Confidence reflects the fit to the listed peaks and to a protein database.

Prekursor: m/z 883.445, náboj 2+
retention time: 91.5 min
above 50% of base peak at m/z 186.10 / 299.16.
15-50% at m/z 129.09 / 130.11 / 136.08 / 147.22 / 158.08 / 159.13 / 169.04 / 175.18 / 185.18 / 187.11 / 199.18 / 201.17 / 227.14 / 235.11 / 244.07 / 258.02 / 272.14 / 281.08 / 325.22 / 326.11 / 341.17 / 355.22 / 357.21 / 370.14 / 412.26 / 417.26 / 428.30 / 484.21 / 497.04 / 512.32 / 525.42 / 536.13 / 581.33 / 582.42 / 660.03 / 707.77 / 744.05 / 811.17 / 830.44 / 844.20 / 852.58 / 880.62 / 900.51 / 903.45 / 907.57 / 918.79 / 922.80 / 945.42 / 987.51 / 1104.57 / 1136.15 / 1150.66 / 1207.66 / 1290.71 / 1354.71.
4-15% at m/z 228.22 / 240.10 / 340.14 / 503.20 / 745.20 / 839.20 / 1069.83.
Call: NALIM[+15.9949]GYSGVYSSFLK
Estimated confidence: 99%
PTMs: oxidation on M5
Intensity explained: 33%
Backbone bonds with an ion: 9 of 15
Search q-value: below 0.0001
Taxon: Mycolicibacterium smegmatis
Peaks accounted for: 129.09 y1-H2O; 136.08 Imm-Y; 147.22 y1; 158.08 a2; 169.04 b2-NH3; 186.10 b2; 281.08 b3-H2O; 299.16 b3; 412.26 b4; 581.33 y5; 900.51 y8; 987.51 y9; 1150.66 y10; 1207.66 y11; 1354.71 y12

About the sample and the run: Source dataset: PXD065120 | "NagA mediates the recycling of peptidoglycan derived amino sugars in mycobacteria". Sample: Mycolicibacterium smegmatis. Recorded for this sample: material: whole cells; medium: Middlebrook 7H9; time: mid-exponential phase (OD600 0.8); genotype: wild type. Enzyme: trypsin. The instrument was Orbitrap Fusion. Expect fragment mass errors of up to 0.5 m/z.